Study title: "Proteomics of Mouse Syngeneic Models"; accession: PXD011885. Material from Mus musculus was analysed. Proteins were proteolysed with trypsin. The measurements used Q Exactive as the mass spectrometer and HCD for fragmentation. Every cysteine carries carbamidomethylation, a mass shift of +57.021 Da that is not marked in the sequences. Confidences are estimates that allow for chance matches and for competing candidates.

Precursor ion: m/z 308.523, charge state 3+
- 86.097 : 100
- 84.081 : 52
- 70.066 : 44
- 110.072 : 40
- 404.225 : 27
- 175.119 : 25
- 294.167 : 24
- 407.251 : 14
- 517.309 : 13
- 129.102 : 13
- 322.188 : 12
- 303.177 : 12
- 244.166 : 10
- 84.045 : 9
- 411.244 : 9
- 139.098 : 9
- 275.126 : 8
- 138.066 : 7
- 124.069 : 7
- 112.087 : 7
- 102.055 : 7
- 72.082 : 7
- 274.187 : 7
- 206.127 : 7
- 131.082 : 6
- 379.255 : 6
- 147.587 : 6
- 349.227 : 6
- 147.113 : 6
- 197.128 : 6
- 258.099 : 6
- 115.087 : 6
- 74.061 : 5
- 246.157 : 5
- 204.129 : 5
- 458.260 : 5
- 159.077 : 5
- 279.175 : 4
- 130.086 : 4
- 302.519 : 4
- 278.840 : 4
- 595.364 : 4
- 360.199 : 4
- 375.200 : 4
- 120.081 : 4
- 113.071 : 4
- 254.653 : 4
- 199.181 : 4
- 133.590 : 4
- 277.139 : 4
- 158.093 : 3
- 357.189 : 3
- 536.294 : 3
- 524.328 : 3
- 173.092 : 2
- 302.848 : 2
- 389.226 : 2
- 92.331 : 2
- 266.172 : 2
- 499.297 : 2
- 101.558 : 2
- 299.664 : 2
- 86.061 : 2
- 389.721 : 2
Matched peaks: y1 +R at 175.119 | y2 +Q at 303.177 | y3 +T at 404.225 | y4 +L at 517.309 | b2 +RH at 294.167 | b2^2+ at 147.587 | b3 +L at 407.251 | b3^2+ at 204.129 | y1-NH3 at 158.093 | y4-H2O at 499.297 | b2-NH3 at 277.139 | a2 at 266.172 | a3 at 379.255 | p-H2O^3+ at 302.519 | p-NH3^3+ at 302.848 | imm T at 74.061 | imm Q-NH3 at 84.045 | imm L/I at 86.097 | imm H at 110.072 | imm R-NH3 at 112.087
Best hit: RHLLTQR
Estimated probability: 95%
Also possible: none close
Modifications: none
Elemental formula: C39H70N16O10
Explained intensity: 50%
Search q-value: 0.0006